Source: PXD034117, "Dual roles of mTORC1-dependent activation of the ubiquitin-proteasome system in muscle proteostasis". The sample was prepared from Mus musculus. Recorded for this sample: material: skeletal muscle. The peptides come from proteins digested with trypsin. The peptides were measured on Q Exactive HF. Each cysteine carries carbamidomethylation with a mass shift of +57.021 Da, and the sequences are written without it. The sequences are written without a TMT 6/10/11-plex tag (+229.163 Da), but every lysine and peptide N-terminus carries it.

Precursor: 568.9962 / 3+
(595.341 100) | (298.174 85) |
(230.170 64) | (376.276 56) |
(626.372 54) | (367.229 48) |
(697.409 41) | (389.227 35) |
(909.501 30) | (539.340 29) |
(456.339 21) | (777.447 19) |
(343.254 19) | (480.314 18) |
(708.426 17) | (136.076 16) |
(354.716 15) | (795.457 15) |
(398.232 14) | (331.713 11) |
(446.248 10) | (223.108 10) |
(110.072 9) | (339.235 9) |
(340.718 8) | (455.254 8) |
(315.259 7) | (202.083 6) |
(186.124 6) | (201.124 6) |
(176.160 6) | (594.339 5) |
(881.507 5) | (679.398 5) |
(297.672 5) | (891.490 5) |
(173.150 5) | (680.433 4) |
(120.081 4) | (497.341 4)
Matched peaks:
110.072 → immonium H
136.076 → immonium Y
201.124 → int(LS)
202.083 → int(SN)
230.170 → whole tag
298.174 → b3++
339.235 → a1+
354.716 → b4++
367.229 → b1+
376.276 → y1+
389.227 → b5-H2O++
398.232 → b5++
446.248 → b6-H2O++
455.254 → b6++
480.314 → b2+
539.340 → y2+
595.341 → b3+
626.372 → y3+
679.398 → y4-H2O+
680.433 → a4+
697.409 → y4+
708.426 → b4+
777.447 → b5-H2O+
795.457 → b5+
881.507 → a6+
891.490 → b6-H2O+
909.501 → b6+
Candidate peptides:
  HLDLSNVASYK (secure)
Mods: only the fixed ones; Error: +3.3 ppm; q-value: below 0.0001; Taxon: Mus musculus; Observed mass: 1703.967 Da; Order not shown by the fragments: none